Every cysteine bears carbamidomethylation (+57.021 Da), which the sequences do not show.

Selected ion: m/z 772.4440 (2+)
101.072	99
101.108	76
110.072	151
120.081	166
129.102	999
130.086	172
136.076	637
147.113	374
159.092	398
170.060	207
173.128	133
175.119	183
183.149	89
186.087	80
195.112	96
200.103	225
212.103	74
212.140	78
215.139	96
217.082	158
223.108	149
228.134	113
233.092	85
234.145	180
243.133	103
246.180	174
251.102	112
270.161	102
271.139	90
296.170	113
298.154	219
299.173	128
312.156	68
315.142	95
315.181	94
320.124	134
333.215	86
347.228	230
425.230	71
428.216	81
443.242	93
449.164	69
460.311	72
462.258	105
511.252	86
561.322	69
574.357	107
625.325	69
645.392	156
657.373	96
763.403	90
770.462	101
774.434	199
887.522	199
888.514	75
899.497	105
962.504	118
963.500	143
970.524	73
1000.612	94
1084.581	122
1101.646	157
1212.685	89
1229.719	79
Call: KWQTLIEANITVK, 0.99
Mods: none; Formula: C71H118N18O20; Precursor error: -2.3 ppm; Intensity explained: 51%; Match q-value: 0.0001; Protein: Small ribosomal subunit protein eS1 (rps1, Q871N9); Residues: 116-128
Peak labels:
101.072: immonium Q
101.108: a1
129.102: y1-H2O
130.086: y1-NH3
147.113: y1
159.092: immonium W
246.180: y2
298.154: b2-NH3
299.173: int ANI
315.181: b2
347.228: y3
425.230: b3-H2O
428.216: int IEAN
443.242: b3
460.311: y4
574.357: y5
645.392: y6
657.373: b5
770.462: b6
774.434: y7
887.522: y8
899.497: b7
970.524: b8
1000.612: y9
1084.581: b9
1101.646: y10
1212.685: y11-NH3
1229.719: y11

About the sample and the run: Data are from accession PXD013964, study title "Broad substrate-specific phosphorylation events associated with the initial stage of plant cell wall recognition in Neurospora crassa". The sample was obtained from Neurospora crassa. Sample details: strain: FGSC 2489; genotype: wild type; medium: Vogel's salts, pre-grown on 2% sucrose; treatment: glucomannodextrins; dose: 2 mM; time: 2 minute. Digestion protease: trypsin. Spectra were acquired on Q Exactive.